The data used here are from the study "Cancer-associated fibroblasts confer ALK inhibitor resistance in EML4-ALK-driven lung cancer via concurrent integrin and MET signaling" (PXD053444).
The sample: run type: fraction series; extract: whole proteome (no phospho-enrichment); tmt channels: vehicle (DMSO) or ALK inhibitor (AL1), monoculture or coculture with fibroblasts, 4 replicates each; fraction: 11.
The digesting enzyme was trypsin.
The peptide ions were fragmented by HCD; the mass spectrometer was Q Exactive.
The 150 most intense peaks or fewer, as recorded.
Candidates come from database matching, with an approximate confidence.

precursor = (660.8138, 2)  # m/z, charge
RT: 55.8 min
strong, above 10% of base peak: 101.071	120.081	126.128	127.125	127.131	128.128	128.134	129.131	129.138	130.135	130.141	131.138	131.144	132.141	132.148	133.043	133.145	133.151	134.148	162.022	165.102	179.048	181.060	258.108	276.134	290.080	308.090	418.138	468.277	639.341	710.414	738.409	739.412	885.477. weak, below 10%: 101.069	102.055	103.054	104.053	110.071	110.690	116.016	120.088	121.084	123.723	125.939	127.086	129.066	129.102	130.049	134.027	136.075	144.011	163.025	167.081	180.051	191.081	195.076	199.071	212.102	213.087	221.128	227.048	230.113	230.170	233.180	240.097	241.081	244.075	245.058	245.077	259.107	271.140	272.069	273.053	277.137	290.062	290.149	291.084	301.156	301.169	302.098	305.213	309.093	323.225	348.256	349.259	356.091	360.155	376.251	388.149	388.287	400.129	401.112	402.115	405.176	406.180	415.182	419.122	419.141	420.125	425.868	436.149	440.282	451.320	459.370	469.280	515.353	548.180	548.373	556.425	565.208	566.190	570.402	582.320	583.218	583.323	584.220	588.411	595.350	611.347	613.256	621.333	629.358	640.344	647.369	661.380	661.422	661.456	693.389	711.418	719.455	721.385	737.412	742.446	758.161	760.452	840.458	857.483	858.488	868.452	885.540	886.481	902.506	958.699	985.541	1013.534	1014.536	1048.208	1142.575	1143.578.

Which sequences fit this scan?
[TMTpro]-YNGVFQEC[Carbamidomethyl] (99%)

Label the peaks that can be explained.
[(101.07, "Imm-Q"), (102.06, "Imm-E"), (120.08, "Imm-F"), (121.08, "Imm-F iso1"), (126.13, "reporter"), (127.13, "reporter"), (127.13, "reporter"), (128.13, "reporter"), (128.13, "reporter"), (129.13, "reporter"), (129.14, "reporter"), (130.14, "reporter"), (130.14, "reporter"), (131.14, "reporter"), (131.14, "reporter"), (132.14, "reporter"), (132.15, "reporter"), (133.04, "Imm-C(cam)"), (133.15, "reporter"), (133.15, "reporter"), (134.15, "reporter"), (136.08, "Imm-Y"), (179.05, "y1"), (180.05, "y1 iso1"), (230.11, "int QE-CO"), (240.10, "int QE-H2O"), (258.11, "int QE"), (271.14, "int NGV"), (276.13, "int FQ"), (277.14, "int FQ iso1"), (290.08, "y2-H2O"), (291.08, "y2-H2O iso1"), (305.21, "whole tag"), (308.09, "y2"), (309.09, "y2 iso1"), (405.18, "int FQE"), (406.18, "int FQE iso1"), (418.14, "y3-H2O"), (419.12, "y3-NH3"), (419.14, "y3-H2O iso1"), (420.13, "y3-NH3 iso1"), (436.15, "y3"), (440.28, "a1"), (468.28, "b1"), (469.28, "b1 iso1"), (565.21, "y4-H2O"), (566.19, "y4-NH3"), (582.32, "b2"), (583.22, "y4"), (583.32, "b2 iso1"), (584.22, "y4 iso1"), (611.35, "a3"), (621.33, "b3-H2O"), (639.34, "b3"), (640.34, "b3 iso1"), (710.41, "a4"), (711.42, "a4 iso1"), (721.39, "b4-NH3"), (738.41, "b4"), (739.41, "b4 iso1"), (857.48, "a5"), (858.49, "a5 iso1"), (868.45, "b5-NH3"), (885.48, "b5"), (886.48, "b5 iso1"), (985.54, "a6"), (1013.53, "b6"), (1014.54, "b6 iso1"), (1142.58, "b7"), (1143.58, "b7 iso1")]

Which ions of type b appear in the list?
b1, b2, b3, b4, b5, b6 and b7.